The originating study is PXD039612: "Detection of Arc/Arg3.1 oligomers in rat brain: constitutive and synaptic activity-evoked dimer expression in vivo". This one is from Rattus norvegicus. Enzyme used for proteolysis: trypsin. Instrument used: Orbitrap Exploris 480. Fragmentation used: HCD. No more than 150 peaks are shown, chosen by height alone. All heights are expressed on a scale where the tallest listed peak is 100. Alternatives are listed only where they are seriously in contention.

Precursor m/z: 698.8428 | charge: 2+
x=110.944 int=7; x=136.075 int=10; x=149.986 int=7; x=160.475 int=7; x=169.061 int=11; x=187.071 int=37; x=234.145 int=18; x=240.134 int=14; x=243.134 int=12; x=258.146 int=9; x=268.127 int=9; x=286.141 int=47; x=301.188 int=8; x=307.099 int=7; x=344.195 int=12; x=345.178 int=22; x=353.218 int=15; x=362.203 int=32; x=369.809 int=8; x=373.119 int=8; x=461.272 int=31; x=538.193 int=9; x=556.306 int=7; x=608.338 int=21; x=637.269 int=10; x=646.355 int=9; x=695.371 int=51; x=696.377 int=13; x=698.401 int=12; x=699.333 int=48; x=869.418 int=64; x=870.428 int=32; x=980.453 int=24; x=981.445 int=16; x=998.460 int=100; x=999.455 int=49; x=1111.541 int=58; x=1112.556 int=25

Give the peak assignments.
169.061 b(2)-H2O, 187.071 b(2), 234.145 y(2), 243.134 int(IE), 258.146 a(3), 268.127 b(3)-H2O, 286.141 b(3), 344.195 y(3)-H2O, 345.178 y(3)-NH3, 362.203 y(3), 461.272 y(4), 538.193 int(EC(pam)SF), 608.338 y(5), 695.371 y(6), 696.377 y(6) isotope, 869.418 y(7), 870.428 y(7) isotope, 980.453 y(8)-H2O, 998.460 y(8), 999.455 y(8) isotope, 1111.541 y(9)

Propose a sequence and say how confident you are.
EGVIEC(pam)SFVQSK - fairly confident, 90%

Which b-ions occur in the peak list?
b2 and b3.

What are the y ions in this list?
y2, y3, y4, y5, y6, y7, y8 and y9.

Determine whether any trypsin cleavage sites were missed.
None present.

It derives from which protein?
Malate dehydrogenase, mitochondrial (Mdh2, P04636), residues 270 to 281 (not unique: other genes encoding it, 1).